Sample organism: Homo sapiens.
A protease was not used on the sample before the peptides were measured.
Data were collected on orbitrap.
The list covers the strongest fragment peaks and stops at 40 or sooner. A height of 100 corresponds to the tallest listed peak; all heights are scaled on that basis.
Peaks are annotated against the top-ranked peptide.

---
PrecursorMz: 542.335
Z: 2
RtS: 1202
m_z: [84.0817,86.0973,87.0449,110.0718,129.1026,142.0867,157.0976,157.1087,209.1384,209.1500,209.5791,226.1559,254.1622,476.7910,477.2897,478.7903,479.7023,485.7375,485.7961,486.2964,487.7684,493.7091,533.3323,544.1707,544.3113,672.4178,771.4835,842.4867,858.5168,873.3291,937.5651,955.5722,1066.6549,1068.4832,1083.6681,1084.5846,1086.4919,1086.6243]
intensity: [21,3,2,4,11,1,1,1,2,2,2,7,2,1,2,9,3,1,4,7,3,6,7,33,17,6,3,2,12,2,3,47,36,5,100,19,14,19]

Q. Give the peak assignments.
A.
parent	1083.67
y9	955.57
immonium K-17	84.08
y8	858.52
b2	226.16
parent-18(2+)	533.33
y6	672.42
y9-18	937.57
immonium L/I	86.10
y7	771.48
b9(2+)	476.79

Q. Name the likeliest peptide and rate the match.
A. KPSVKGRAQL (very strong, 99%)